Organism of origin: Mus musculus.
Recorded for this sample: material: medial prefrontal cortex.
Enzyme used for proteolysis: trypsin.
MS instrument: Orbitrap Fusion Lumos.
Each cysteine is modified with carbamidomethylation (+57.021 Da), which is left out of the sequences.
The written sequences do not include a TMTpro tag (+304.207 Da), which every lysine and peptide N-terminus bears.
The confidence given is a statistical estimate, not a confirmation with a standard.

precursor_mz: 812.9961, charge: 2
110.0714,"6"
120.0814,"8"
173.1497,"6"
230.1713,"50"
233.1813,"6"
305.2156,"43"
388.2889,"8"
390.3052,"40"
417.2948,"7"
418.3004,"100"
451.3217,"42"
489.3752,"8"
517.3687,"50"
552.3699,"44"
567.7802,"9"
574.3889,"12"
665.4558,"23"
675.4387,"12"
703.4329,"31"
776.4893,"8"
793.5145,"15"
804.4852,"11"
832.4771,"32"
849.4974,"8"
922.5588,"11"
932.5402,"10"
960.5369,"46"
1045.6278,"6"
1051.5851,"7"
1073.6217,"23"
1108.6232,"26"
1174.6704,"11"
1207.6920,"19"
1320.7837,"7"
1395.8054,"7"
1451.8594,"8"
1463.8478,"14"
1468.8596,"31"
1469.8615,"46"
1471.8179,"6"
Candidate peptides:
- LVGEEQLTK (very high)
Formula: C60[13C]14H127N13[15N]4O22
Calculated mass: 1623.9693 Da
Mass error: +5.2 ppm
Bonds covered: 8 of 8
From protein: Ataxin-10 (Atxn10, P28658)
Protein positions: 254-262
Taxon: Mus musculus
Measured neutral mass: 1623.978 Da
Residues the ladder does not order: none
Matched peaks: y1 451.3217 | y2 552.3699 | y3 665.4558 | y4 793.5145 | y5 922.5588 | y7 1108.6232 | y8 1207.6920 | b1 418.3004 | b2 517.3687 | b3 574.3889 | b4 703.4329 | b5 832.4771 | b6 960.5369 | b7 1073.6217 | b8 1174.6704 | y4-17 776.4893 | a1 390.3052 | a2 489.3752 | a4 675.4387 | a6 932.5402 | a7 1045.6278 | precursor-17^2 804.4852 | tag ion 305.2156